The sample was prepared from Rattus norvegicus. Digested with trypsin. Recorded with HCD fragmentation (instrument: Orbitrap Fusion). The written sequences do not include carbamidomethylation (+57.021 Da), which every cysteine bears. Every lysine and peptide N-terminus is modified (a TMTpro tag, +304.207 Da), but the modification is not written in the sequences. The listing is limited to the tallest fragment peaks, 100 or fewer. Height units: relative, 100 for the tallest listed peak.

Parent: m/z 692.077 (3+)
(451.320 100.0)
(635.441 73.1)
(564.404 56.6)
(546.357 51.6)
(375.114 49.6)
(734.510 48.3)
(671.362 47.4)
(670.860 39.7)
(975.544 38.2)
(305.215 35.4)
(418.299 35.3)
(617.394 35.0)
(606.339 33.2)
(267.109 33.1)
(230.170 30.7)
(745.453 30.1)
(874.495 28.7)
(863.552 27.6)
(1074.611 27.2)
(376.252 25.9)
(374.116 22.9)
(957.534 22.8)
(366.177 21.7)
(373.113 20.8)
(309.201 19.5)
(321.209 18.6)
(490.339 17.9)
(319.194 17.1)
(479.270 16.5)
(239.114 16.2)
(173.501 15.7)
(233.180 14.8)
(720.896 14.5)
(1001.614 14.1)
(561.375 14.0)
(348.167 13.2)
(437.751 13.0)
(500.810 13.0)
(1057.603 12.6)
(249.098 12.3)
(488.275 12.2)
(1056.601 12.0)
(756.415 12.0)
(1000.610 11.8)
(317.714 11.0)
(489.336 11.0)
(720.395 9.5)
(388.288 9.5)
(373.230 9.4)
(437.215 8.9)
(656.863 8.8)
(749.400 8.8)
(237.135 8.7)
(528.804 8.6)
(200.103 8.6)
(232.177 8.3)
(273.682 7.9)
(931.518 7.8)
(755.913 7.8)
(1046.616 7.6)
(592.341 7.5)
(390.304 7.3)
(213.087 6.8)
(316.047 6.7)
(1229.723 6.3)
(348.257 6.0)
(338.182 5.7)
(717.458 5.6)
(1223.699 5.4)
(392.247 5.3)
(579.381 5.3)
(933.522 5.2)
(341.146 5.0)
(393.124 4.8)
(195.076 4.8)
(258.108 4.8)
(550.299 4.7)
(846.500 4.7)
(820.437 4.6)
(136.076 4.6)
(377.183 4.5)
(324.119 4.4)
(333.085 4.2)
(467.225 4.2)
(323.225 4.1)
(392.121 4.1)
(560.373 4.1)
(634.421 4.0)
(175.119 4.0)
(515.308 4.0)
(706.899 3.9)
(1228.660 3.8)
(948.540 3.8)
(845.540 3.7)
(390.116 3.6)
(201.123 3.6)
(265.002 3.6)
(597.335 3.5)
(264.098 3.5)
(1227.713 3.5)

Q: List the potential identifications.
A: LQAQETVHEVALK
Assignment confidence: 99%

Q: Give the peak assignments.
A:
ion	m/z
y1	451.320
y2	564.404
y3	635.441
y4	734.510
y5	863.552
y6	1000.610
y6^2	500.810
b1	418.299
b2	546.357
b3	617.394
b4	745.453
b5	874.495
b6	975.544
b7	1074.611
b8^2	606.339
b9^2	670.860
b10^2	720.395
b11^2	755.913
y5-18	845.540
b6-18	957.534
b7-18	1056.601
b8-18^2	597.335
a1	390.304
a4	717.458
a5	846.500
a7	1046.616
int. QA	200.103
int. TV	201.123
int. VH	237.135
int. HE-28	239.114
int. HE-18	249.098
int. QE	258.108
int. HE	267.109
int. TVH	338.182
int. VHE-18	348.167
int. VHE	366.177
int. HEVA	437.215
int. ETVH	467.225
tag ion	305.215
b9^2 13C	671.362
b10^2 13C	720.896
b11^2 13C	756.415
y6 13C	1001.614
b7-18 13C	1057.603

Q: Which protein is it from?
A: Kinesin heavy chain isoform 5A (Kif5a, Q6QLM7), residues 671 to 683.

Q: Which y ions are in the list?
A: y1, y2, y3, y4, y5 and y6.